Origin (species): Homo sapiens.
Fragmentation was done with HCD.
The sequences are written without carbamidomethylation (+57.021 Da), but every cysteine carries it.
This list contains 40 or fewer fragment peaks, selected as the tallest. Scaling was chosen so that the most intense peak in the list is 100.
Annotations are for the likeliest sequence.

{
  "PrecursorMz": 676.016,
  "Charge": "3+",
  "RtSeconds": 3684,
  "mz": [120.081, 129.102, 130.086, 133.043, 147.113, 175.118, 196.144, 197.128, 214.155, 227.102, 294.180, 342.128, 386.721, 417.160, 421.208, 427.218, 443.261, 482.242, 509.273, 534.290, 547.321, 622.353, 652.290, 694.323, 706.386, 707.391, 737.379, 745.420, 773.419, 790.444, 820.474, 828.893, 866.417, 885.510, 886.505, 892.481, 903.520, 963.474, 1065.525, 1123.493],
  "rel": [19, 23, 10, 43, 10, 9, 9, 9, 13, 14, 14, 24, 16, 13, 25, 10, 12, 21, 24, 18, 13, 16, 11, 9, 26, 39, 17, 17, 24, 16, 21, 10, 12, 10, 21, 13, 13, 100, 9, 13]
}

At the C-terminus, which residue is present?
It is lysine (K).

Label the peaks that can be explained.
147.11 -> y1 +K | 294.18 -> y2 +F | 509.27 -> y4 +NT | 622.35 -> y5 +I | 737.38 -> y6 +D | 866.42 -> y7 +E | 963.47 -> y8 +P | 482.24 -> y8++ | 1123.49 -> y9 +C | 828.89 -> y14++ | 790.44 -> b7 | 903.52 -> b8 +L | 129.10 -> y1-H2O | 130.09 -> y1-NH3 | 547.32 -> b5-NH3 | 773.42 -> b7-NH3 | 386.72 -> b7-H2O++ | 885.51 -> b8-H2O | 886.51 -> b8-NH3 | 443.26 -> b8-H2O++ | 694.32 -> b12-NH3++ | 214.16 -> a2 | 227.10 -> int PE | 342.13 -> int PED | 421.21 -> int PPPE | 534.29 -> int PPPEL | 120.08 -> imm(F) | 133.04 -> imm(C(cam))

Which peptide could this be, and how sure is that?
1. QLKPPPELCPEDINTFK [almost certain]